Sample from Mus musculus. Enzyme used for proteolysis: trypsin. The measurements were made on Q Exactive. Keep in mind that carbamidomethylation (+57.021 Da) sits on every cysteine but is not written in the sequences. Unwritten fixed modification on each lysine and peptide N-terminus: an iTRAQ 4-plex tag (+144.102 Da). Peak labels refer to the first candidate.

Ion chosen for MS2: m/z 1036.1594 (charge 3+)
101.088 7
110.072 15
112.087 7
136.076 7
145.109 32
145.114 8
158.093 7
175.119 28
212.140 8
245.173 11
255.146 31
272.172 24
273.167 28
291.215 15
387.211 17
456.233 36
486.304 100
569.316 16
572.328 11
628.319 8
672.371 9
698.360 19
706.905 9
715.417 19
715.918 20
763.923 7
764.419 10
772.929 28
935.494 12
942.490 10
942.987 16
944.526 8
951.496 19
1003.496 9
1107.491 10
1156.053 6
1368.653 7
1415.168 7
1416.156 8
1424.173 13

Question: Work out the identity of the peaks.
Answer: 175.119 (y(1)) | 272.172 (y(2)) | 486.304 (y(4)) | 672.371 (y(6)) | 715.417 (y(11)^2) | 772.929 (y(12)^2) | 951.496 (y(15)^2) | 1156.053 (y(18)^2) | 273.167 (b(1)) | 387.211 (b(2)) | 158.093 (y(1)-NH3) | 255.146 (y(2)-NH3) | 706.905 (y(11)-NH3^2) | 763.923 (y(12)-H2O^2) | 764.419 (y(12)-NH3^2) | 942.490 (y(15)-H2O^2) | 942.987 (y(15)-NH3^2) | 1368.653 (y(22)-H3PO4^2) | 456.233 (b(3)-H3PO4) | 569.316 (b(4)-H3PO4) | 698.360 (b(5)-H3PO4) | 1107.491 (b(8)-H3PO4) | 245.173 (a(1)) | 1003.496 (precursor-H3PO4^3) | 112.087 (immonium R-NH3) | 136.076 (immonium Y) | 145.109 (cleaved tag) | 715.918 (y(11)^2 13C)

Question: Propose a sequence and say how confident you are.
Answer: QNS[Phospho]LEYMDQNDDRLKSEADTLPR (prob. 90%)

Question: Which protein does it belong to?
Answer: Hepatic and glial cell adhesion molecule (Hepacam, Q640R3), residues 278 to 300.

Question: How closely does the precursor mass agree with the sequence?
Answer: The mass error is +7.9 ppm, as the calculated m/z is 1036.1512.